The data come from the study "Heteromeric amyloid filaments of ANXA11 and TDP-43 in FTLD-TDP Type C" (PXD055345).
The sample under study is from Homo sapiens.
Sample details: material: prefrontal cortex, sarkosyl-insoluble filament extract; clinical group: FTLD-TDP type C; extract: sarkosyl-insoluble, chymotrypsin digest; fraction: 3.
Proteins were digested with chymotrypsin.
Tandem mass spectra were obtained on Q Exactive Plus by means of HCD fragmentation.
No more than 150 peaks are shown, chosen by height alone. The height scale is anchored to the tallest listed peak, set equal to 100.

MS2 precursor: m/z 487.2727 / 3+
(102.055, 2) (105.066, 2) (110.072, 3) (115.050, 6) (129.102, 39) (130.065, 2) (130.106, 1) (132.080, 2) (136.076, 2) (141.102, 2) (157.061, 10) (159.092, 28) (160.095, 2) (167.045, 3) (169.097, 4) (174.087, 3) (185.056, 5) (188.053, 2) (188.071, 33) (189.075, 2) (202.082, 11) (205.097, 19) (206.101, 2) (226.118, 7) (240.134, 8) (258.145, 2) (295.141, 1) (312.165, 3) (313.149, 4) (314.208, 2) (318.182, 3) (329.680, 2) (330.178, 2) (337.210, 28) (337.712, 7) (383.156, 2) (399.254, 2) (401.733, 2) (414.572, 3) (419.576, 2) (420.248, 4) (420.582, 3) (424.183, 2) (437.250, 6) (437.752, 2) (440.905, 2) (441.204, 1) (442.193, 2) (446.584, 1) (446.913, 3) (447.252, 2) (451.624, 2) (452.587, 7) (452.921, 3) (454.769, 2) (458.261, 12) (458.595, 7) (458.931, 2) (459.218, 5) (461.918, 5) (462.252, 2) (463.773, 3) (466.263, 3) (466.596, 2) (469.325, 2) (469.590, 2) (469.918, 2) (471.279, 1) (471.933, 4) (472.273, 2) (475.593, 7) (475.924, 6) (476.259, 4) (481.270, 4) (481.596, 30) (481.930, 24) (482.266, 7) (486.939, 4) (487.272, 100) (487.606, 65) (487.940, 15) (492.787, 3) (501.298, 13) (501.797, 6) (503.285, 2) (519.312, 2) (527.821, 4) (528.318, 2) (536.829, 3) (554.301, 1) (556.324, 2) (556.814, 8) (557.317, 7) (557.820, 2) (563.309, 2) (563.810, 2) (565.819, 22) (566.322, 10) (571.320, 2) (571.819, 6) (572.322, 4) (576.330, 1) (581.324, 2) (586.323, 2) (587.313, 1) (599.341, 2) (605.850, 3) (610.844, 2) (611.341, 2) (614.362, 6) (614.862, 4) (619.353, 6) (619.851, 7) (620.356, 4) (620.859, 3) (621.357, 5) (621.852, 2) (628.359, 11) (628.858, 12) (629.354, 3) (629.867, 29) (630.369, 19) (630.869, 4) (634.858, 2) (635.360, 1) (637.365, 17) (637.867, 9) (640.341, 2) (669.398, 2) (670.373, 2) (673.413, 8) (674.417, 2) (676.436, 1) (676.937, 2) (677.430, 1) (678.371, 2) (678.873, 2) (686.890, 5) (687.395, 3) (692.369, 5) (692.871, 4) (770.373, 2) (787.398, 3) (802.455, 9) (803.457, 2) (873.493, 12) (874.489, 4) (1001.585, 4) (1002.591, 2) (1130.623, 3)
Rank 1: SNKEKAEARKLW, very high, 99%
PTMs: none | Molecular formula: C64H106N20O19 | Monoisotopic mass: 1458.7943 Da | Mass error: +1.3 ppm | Share of listed intensity explained: 70% | Bonds covered: 9 of 11 | Protein: Leucine--tRNA ligase, mitochondrial (LARS2, Q15031) | Location: 718-729 | Observed mass: 1458.796 Da
Ions assigned: 102.055 [E immonium], 159.092 [W immonium], 160.095 [W immonium isotope], 174.087 [a_2+], 185.056 [b_2-NH3+], 202.082 [b_2+], 205.097 [y_1+], 206.101 [y_1+ isotope], 240.134 [internal KE-H2O], 258.145 [internal KE], 312.165 [b_3-H2O+], 313.149 [b_3-NH3+], 318.182 [y_2+], 329.680 [b_6++], 337.210 [y_5++], 337.712 [y_5++ isotope], 401.733 [y_6++], 420.248 [y_10+++], 420.582 [y_10+++ isotope], 437.250 [y_7++], 437.752 [y_7++ isotope], 441.204 [b_4-H2O+], 442.193 [b_4-NH3+], 458.261 [y_11+++], 458.595 [y_11+++ isotope], 458.931 [y_11+++ 2nd isotope], 459.218 [b_4+], 469.325 [internal ARKL], 481.270 [parent-H2O+++], 481.596 [parent-NH3+++], 481.930 [parent-NH3+++ isotope], 482.266 [parent-NH3+++ 2nd isotope], 487.272 [parent+++], 487.606 [parent+++ isotope], 487.940 [parent+++ 2nd isotope], 492.787 [y_8-NH3++], 501.298 [y_8++], 501.797 [y_8++ isotope], 556.814 [y_9-H2O++], 557.317 [y_9-H2O++ isotope], 557.820 [y_9-H2O++ 2nd isotope], 563.309 [b_10-NH3++], 563.810 [b_10-NH3++ isotope], 565.819 [y_9++], 566.322 [y_9++ isotope], 571.819 [b_10++], 572.322 [b_10++ isotope], 587.313 [b_5+], 619.353 [b_11-H2O++], 619.851 [b_11-NH3++], 620.356 [b_11-NH3++ isotope], 620.859 [b_11-NH3++ 2nd isotope], 621.357 [y_10-NH3++], 621.852 [y_10-NH3++ isotope], 628.359 [b_11++], 628.858 [b_11++ isotope], 629.354 [b_11++ 2nd isotope], 629.867 [y_10++], 630.369 [y_10++ isotope], 630.869 [y_10++ 2nd isotope], 640.341 [b_6-H2O+], 673.413 [y_5+], 674.417 [y_5+ isotope], 678.371 [y_11-NH3++], 678.873 [y_11-NH3++ isotope], 686.890 [y_11++], 687.395 [y_11++ isotope], 770.373 [b_7-NH3+], 787.398 [b_7+], 802.455 [y_6+], 803.457 [y_6+ isotope], 873.493 [y_7+], 874.489 [y_7+ isotope], 1001.585 [y_8+], 1002.591 [y_8+ isotope], 1130.623 [y_9+]